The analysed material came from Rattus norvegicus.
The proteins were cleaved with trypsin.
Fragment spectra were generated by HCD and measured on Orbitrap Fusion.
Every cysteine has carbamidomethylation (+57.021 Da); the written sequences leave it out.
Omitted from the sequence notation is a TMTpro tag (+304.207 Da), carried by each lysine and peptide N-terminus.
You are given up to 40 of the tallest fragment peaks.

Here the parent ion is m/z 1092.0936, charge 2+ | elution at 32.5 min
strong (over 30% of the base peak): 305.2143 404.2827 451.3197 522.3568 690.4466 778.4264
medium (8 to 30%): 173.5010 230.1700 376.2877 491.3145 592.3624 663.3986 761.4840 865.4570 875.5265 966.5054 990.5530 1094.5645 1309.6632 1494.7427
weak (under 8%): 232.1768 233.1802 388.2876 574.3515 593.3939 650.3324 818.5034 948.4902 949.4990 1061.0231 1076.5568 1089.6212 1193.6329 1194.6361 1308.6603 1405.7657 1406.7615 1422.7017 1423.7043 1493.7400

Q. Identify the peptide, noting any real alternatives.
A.
- VSTADSTQVDGGAPAAK (0.99)

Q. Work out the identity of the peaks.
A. cleaved tag at 305.2143, a_1 at 376.2877, b_1 at 404.2827, y_1 at 451.3197, b_2 at 491.3145, y_2 at 522.3568, b_3-H2O at 574.3515, b_3 at 592.3624, y_3 at 593.3939, b_4 at 663.3986, y_4 at 690.4466, y_5 at 761.4840, b_5 at 778.4264, y_6 at 818.5034, b_6 at 865.4570, y_7 at 875.5265, b_7-H2O at 948.4902, b_7 at 966.5054, y_8 at 990.5530, b_8-H2O at 1076.5568, y_9 at 1089.6212, b_8 at 1094.5645, b_9 at 1193.6329, b_10 at 1308.6603, y_12 at 1405.7657, y_12 isotope at 1406.7615, b_12 at 1422.7017, b_12 isotope at 1423.7043, b_13 at 1493.7400, b_13 isotope at 1494.7427

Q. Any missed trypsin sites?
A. Missed cleavages: none.

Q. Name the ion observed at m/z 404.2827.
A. The ion observed at m/z 404.2827 is b_1. It represents the first residue (V), charge 1+.

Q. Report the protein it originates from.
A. Band 4.1-like protein 1 (Epb41l1, Q9WTP0), residues 720 to 736.